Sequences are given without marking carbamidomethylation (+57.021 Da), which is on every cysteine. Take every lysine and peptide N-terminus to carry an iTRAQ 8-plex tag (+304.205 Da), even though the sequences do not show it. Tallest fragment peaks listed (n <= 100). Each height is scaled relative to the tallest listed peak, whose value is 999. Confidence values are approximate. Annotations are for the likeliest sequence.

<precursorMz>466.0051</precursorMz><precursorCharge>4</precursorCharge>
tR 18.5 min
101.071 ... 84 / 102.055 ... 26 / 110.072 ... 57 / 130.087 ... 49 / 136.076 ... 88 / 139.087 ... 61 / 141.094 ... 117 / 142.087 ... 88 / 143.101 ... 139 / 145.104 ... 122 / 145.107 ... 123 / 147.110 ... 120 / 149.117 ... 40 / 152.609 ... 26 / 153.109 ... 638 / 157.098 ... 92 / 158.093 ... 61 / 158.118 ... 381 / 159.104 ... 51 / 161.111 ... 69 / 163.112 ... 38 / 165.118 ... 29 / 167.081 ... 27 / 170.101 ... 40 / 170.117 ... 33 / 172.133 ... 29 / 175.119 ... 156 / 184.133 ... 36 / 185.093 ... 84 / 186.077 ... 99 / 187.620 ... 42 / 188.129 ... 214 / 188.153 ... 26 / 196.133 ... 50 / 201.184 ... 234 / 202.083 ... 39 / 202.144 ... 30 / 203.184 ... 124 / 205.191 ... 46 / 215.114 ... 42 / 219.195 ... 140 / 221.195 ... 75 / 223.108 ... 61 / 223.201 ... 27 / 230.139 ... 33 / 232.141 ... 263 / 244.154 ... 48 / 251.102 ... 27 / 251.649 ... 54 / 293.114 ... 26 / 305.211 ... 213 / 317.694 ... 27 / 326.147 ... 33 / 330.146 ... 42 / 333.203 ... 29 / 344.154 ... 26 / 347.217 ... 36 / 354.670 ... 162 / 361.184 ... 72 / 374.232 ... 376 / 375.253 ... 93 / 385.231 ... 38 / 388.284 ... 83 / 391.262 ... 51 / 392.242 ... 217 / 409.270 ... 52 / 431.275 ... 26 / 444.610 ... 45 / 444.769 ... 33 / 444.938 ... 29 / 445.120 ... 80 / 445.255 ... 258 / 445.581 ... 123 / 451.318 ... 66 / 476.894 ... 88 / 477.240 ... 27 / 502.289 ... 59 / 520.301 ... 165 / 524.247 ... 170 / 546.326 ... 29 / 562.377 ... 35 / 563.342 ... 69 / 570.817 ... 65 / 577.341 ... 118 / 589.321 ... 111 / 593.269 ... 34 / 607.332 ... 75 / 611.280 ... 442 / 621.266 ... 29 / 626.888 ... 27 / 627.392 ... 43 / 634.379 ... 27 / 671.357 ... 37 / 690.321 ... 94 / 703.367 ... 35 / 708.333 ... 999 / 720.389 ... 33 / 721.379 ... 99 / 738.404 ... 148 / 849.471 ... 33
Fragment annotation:
y1 +R 175.12
y2 +G 232.14
y3 +E 361.18
y4 +Y 524.25
y5 +S 611.28
y6 +P 708.33
y6^2 354.67
y7^2 +K 570.82
y9^2 +SN 671.36
b1 +S 392.24
b2 +Q 520.30
b3 +S 607.33
b4 +N 721.38
b5^2 +K 577.34
y1-NH3 158.09
y2-NH3 215.11
y3-NH3 344.15
y5-H2O 593.27
y6-H2O 690.32
b2-H2O 502.29
b3-H2O 589.32
b4-H2O 703.37
internal QSN 330.15
internal SNK 634.38
imm(Q) 101.07
imm(E) 102.06
imm(Y) 136.08
whole tag 305.21
Hits:
1. SQSNKPSYEGR (very strong, 99%)
PTMs: only the fixed ones; Formula: C65[13C]14H129N23[15N]2O26; Calculated mass: 1859.9951 Da; Mass error: -2.0 ppm; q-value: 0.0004; Order taken from the database: none

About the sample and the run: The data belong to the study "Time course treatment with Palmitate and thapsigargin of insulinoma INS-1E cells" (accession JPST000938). Species of origin: Rattus rattus. Recorded for this sample: material: INS-1E insulinoma cells; strain: INS-1E. Digestion of the proteins employed trypsin. Mass spectrometer: LTQ Orbitrap Velos. Fragmentation method: HCD.